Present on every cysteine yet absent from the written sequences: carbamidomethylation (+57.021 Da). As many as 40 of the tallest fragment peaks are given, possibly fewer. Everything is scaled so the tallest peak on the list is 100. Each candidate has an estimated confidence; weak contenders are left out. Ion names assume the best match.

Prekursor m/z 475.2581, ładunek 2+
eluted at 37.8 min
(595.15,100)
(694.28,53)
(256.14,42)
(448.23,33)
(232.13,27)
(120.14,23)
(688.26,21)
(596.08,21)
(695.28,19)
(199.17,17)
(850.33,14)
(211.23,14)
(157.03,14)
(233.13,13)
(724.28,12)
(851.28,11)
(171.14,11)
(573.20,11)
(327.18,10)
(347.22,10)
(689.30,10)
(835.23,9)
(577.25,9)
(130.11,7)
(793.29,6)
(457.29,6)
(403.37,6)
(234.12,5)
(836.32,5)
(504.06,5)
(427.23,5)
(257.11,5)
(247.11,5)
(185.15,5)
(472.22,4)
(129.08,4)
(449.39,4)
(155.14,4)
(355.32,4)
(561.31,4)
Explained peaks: immonium F at 120.14 | a2 at 129.08 | b2 at 157.03 | y2 at 232.13 | b3 at 256.14 | a4 at 327.18 | y3 at 347.22 | b4 at 355.32 | y4 at 448.23 | y4 isotope at 449.39 | y5-18 at 577.25 | y5 at 595.15 | y5 isotope at 596.08 | y6 at 694.28 | y6 isotope at 695.28 | y7 at 793.29 | y8 at 850.33
Proposed peptide: VGVVFTDGR
Posterior probability: 99%
PTMs: none; Molecular formula: C42H68N12O13; Precursor mass error: -1.3 ppm; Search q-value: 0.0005; Taxon: Sus scrofa

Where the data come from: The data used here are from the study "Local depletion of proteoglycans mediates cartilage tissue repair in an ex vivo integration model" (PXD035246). Organism: Sus scrofa domesticus. Protease for the digest: trypsin. The measurements used Orbitrap Fusion Lumos as the mass spectrometer and HCD for fragmentation. Expect fragment mass errors of up to 0.5 m/z.